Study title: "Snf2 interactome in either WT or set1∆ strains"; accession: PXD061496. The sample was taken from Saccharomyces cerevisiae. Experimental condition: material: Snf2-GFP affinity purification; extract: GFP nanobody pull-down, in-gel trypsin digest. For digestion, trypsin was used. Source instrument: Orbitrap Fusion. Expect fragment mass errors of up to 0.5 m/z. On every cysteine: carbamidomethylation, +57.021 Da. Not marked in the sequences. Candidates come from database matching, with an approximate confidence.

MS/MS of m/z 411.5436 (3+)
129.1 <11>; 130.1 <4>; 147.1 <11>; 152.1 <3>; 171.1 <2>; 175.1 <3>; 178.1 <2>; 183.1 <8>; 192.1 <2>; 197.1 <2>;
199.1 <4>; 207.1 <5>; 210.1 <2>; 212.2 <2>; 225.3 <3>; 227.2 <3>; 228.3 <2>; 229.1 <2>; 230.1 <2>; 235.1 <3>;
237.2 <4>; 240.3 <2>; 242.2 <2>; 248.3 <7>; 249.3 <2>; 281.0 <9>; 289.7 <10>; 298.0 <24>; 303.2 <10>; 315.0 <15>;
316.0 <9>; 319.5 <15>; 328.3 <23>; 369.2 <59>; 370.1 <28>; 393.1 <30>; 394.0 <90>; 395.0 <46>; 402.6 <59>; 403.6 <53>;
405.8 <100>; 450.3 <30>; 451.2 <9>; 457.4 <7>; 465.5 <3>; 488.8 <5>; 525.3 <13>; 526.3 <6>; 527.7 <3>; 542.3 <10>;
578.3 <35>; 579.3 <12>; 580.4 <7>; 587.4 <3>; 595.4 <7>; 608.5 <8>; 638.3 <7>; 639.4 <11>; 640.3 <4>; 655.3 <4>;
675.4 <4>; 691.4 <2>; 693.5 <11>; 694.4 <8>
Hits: {"QRQELQM[+15.9949]QR": "98%"}
PTMs: oxidation on M7 | Molecular formula: C48H85N19O17S | Calculated monoisotopic mass: 1231.6092 Da | Matched intensity: 36% | Protein: Transcription regulatory protein SNF2 (SNF2, P22082) | Order not fixed by the main ion series: R2-E4
What each peak is: 175.1 y1; 289.7 y4²⁺; 303.2 y2; 319.5 b5-H2O²⁺; 328.3 b5²⁺; 369.2 y8³⁺; 405.8 precursor-H2O³⁺; 450.3 y3; 451.2 y3 13C; 542.3 b4; 578.3 y4; 579.3 y4 13C; 655.3 b5; 691.4 y5